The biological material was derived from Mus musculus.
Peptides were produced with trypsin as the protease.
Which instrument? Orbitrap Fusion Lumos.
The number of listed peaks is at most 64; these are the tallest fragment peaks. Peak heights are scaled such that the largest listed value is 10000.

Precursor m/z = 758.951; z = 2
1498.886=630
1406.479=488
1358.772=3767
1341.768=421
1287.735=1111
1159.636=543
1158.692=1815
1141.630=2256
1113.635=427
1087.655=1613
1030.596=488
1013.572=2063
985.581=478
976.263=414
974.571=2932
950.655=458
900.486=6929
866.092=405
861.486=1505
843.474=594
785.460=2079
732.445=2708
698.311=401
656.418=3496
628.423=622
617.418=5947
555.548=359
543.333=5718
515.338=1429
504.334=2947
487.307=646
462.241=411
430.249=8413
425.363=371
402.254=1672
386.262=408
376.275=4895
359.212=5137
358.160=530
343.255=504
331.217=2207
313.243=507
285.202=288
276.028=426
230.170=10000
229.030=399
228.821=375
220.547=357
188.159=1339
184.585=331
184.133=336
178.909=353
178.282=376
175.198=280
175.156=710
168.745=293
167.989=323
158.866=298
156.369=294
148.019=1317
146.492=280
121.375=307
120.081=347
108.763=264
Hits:
#1 [+229.1629]-EAILEDLQK[+229.1629] 99%
Molecular formula: C62[13C]8H119N13[15N]2O21 | Cleavages seen: 8 of 8 | Neutral mass: 1515.887 Da | Residues whose order the peaks leave open: none
Identified fragments:
1498.886=630 <none>
1406.479=488 <none>
1358.772=3767 <none>
1341.768=421 <none>
1287.735=1111 <none>
1159.636=543 <none>
1158.692=1815 <y8+>
1141.630=2256 <b8+>
1113.635=427 <a8+>
1087.655=1613 <y7+>
1030.596=488 <none>
1013.572=2063 <b7+>
985.581=478 <a7+>
976.263=414 <none>
974.571=2932 <y6+>
950.655=458 <none>
900.486=6929 <b6+>
866.092=405 <none>
861.486=1505 <y5+>
843.474=594 <y5-H2O+>
785.460=2079 <b5+>
732.445=2708 <y4+>
698.311=401 <none>
656.418=3496 <b4+>
628.423=622 <a4+>
617.418=5947 <y3+>
555.548=359 <none>
543.333=5718 <b3+>
515.338=1429 <a3+>
504.334=2947 <y2+>
487.307=646 <y2-NH3+>
462.241=411 <none>
430.249=8413 <b2+>
425.363=371 <none>
402.254=1672 <a2+>
386.262=408 <none>
376.275=4895 <y1+>
359.212=5137 <b1+>
358.160=530 <internal LED>
343.255=504 <none>
331.217=2207 <a1+>
313.243=507 <none>
285.202=288 <none>
276.028=426 <none>
230.170=10000 <tag ion>
229.030=399 <none>
228.821=375 <none>
220.547=357 <none>
188.159=1339 <none>
184.585=331 <none>
184.133=336 <none>
178.909=353 <none>
178.282=376 <none>
175.198=280 <none>
175.156=710 <none>
168.745=293 <none>
167.989=323 <none>
158.866=298 <none>
156.369=294 <none>
148.019=1317 <none>
146.492=280 <none>
121.375=307 <none>
120.081=347 <none>
108.763=264 <none>